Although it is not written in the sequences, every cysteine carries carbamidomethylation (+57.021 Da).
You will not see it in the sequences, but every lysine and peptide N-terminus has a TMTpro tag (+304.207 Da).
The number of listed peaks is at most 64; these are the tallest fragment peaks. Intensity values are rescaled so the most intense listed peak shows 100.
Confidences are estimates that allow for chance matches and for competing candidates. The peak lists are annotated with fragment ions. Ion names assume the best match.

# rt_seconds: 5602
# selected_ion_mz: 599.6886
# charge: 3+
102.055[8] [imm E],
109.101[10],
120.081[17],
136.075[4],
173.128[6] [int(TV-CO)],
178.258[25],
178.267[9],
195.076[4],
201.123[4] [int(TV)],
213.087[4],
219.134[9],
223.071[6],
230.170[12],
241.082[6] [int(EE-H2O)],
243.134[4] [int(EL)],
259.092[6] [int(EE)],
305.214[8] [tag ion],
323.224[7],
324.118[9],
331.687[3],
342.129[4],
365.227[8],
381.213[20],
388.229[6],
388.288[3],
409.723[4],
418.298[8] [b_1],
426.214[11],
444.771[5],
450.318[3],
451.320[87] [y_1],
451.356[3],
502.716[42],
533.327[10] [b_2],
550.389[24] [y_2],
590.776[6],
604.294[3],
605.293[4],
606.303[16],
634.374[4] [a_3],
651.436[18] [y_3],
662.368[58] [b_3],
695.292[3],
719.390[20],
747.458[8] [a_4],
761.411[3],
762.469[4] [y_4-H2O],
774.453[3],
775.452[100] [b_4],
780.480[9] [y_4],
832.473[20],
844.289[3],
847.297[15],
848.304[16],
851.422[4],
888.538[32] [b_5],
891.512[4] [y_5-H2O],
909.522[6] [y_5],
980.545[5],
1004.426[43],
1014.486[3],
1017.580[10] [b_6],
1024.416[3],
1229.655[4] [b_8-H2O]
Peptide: IDELIEETVK [99%]
Mods: only the fixed ones
Elemental formula: C68[13C]14H139N13[15N]4O26
Calculated mass: 1796.0428 Da
Matched intensity: 52%
Bonds covered: 9 of 9
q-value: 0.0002
Source protein: Calcium-dependent secretion activator 1 (Cadps, Q80TJ1)
Protein positions: 1168-1177

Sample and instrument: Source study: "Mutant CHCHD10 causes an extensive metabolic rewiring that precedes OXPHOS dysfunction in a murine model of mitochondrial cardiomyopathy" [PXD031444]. Sample organism: Mus musculus. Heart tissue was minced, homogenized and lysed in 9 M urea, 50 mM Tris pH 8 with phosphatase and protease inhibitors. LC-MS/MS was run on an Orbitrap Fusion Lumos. Sample conditions: material: heart. enzyme=trypsin. Acquired on Orbitrap Fusion Lumos with HCD.